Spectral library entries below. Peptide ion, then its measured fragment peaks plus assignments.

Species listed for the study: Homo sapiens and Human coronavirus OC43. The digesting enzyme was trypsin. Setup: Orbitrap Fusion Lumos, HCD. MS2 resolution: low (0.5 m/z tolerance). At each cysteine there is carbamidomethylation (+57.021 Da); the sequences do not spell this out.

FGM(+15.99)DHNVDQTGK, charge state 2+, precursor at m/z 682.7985
120.1	7
129.1	13 = y1-H2O+
130.2	7
147.1	13 = y1+
204.2	25 = y2+
205.2	7 = b2+
288.2	9 = y3-NH3+
305.3	18 = y3+
415.3	9 = y4-H2O+
416.3	14 = y4-NH3+
433.3	9 = y4+
450.2	24 = b4-NH3+ or y8++
469.2	10
490.5	7
540.8	8
548.3	10 = y5+
549.4	18
577.6	21
581.0	9 = y10++
584.6	10
585.6	16
594.2	9
609.9	13
615.7	8
619.5	9
634.4	25
636.9	8
642.4	9
643.3	8
647.3	11 = y6+
651.4	100
653.8	8
665.2	16
666.3	10
674.4	11
818.3	7
869.4	9
899.5	10
933.2	13
1061.2	11
Confidence in the match: 99%